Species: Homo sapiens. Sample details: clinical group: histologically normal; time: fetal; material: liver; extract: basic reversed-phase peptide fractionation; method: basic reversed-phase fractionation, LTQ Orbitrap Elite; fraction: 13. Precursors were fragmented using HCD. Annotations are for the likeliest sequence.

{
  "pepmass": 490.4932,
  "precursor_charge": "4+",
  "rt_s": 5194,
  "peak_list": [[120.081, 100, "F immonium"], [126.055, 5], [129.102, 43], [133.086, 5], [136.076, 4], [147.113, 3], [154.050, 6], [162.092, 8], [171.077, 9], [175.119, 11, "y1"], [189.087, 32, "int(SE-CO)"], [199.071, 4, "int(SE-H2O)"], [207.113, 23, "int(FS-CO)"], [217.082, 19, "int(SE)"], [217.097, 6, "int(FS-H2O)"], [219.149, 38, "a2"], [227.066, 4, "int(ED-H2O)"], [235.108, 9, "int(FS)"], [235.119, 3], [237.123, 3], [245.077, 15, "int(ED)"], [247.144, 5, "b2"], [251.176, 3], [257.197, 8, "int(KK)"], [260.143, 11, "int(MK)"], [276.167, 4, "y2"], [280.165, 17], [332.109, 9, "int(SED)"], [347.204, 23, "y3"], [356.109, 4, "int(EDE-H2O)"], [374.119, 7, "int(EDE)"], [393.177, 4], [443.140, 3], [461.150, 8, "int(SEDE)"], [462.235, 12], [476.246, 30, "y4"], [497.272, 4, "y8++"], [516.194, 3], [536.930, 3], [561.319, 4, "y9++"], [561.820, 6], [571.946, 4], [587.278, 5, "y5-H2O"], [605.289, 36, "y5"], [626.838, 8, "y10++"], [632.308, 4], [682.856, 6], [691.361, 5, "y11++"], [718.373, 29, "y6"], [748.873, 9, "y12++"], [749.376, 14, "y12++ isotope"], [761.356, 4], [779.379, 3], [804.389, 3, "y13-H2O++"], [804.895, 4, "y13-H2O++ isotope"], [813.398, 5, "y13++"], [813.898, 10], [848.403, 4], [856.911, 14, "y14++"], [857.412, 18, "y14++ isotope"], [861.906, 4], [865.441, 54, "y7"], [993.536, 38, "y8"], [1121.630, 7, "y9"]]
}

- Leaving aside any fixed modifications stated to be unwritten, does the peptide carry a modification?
  No modifications to list.

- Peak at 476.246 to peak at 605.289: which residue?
  Spacing 129.043 -> glutamate (E), residue mass 129.043.

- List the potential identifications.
  VFSEDEMKKFLEEATR
Match probability: 0.99

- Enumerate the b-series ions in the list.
  b2.

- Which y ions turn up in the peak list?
  y1, y2, y3, y4, y5, y6, y7, y8, y9, y10, y11, y12, y13 and y14.

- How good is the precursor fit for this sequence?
  The expected m/z is 490.4937, making the error -0.9 ppm.

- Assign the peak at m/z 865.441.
  Ion: y7. m/z: 865.441. Corresponds to the last 7 residues (FLEEATR), charge 1+.